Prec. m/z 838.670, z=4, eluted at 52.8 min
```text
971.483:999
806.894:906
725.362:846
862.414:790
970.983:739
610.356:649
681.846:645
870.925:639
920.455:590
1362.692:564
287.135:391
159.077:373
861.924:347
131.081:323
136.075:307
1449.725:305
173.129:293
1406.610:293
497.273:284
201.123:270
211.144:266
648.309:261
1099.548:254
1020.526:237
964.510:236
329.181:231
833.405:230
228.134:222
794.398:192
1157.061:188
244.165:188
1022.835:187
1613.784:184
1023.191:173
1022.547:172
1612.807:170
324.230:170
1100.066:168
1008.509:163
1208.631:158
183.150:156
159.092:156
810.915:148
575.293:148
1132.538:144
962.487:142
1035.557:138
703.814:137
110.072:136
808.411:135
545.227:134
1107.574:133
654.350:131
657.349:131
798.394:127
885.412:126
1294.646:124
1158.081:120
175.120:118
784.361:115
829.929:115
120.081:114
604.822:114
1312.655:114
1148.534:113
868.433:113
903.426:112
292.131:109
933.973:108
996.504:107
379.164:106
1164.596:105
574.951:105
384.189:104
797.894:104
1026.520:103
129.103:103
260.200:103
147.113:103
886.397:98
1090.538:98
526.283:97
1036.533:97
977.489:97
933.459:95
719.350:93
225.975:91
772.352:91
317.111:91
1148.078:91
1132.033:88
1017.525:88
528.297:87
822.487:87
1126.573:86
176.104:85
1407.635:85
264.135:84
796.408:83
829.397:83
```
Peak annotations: 147.11 y1 +K, 260.20 y2 +I, 528.30 y4 +MH, 657.35 y5 +E, 794.40 y6 +H, 964.51 y8 +GL, 1035.56 y9 +A, 1164.60 y10 +E, 1362.69 y12 +PT, 681.85 y12 2+, 1449.73 y13 +S, 725.36 y13 2+, 1612.81 y14 +Y, 806.89 y14 2+, 870.93 y15 2+ +Q, 920.46 y16 2+ +V, 970.98 y17 2+ +T, 1020.53 y18 2+ +V, 1099.55 y20 2+ +GT, 1157.06 y21 2+ +D, 159.08 b2 +SA, 287.14 b3 +Q, 384.19 b4 +P, 497.27 b5 +L, 610.36 b6 +I, 1312.66 b13, 129.10 y1-H2O, 1017.53 y9-H2O, 797.89 y14-H2O 2+, 798.39 y14-NH3 2+, 861.92 y15-H2O 2+, 862.41 y15-NH3 2+, 1090.54 y20-H2O 2+, 1148.08 y21-H2O 2+, 1148.53 y21-NH3 2+, 1294.65 b13-H2O, 131.08 a2, 173.13 int. IS-CO, 183.15 int. PL-CO, 201.12 int. IS, 211.14 int. PL, 228.13 int. NL, 264.14 int. QY-CO, 292.13 int. QY, 317.11 int. SDN, 324.23 int. PLI, 329.18 int. TVQ, 379.16 int. QYS, 110.07 Imm-H, 136.08 Imm-Y, 971.48 y17 2+ iso1
What it could be:
* SAQPLISDNLDGTVTVQYSPTEAGLHEMHIK (confidence 99%)
Formula: C145H231N39O50S
Calculated monoisotopic mass: 3350.6453 Da
Bond coverage: 22 of 30
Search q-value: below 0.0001

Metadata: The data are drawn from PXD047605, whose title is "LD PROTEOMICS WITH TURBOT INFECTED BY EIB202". Sample origin: Scophthalmus maximus. Experimental condition: material: liver lipid droplets; time: 48 hours post-injection; treatment: PBS injection (control). Peptides were produced with trypsin as the protease. Spectra from Q Exactive HF, fragmentation method HCD.